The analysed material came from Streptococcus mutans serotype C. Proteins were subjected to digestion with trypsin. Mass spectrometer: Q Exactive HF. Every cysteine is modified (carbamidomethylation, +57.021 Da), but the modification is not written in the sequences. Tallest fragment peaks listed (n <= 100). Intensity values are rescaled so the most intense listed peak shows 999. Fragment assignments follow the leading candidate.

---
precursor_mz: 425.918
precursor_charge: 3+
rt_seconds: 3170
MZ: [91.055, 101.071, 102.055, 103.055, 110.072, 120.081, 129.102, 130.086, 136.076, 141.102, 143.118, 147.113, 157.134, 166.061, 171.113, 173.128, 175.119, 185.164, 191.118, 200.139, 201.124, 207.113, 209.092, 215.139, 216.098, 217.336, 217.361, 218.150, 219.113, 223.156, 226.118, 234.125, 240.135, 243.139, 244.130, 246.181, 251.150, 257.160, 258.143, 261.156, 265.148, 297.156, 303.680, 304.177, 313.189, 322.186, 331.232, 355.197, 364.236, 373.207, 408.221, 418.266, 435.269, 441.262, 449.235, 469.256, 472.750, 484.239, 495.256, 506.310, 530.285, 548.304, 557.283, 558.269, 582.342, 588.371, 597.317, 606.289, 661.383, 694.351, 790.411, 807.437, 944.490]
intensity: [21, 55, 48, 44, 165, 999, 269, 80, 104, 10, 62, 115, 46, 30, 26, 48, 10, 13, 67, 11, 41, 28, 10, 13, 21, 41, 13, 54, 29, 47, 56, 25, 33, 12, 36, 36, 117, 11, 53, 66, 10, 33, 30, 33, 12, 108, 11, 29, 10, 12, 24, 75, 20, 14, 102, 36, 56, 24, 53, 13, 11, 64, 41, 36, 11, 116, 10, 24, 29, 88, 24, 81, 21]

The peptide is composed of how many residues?
Its length is 13 residues.

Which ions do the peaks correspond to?
y1 at 147.113, y2 at 218.150, y3 at 331.232, y4 at 418.266, y6 at 588.371, b2 at 257.160, b8²⁺ at 373.207, y1-H2O at 129.102, y1-NH3 at 130.086, y2-H2O at 200.139, y2-NH3 at 201.124, b2-NH3 at 240.135, b2-H2O²⁺ at 120.081, b3-NH3 at 297.156, b6-H2O at 557.283, b6-NH3 at 558.269, a1 at 101.071, int. GL-CO at 143.118, int. GL at 171.113, int. GLS at 258.143

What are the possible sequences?
QKGGFGLGLSLAK
Confidence: 99%
Other contenders: none close
Looks chimeric with: FAIHLAQSFNK [z=3] - b2 at 219.113, y2 at 261.156, y3 at 408.221, b4 at 469.256, y4 at 495.256, b5 at 582.342, y6 at 694.351, y7 at 807.437, y8 at 944.490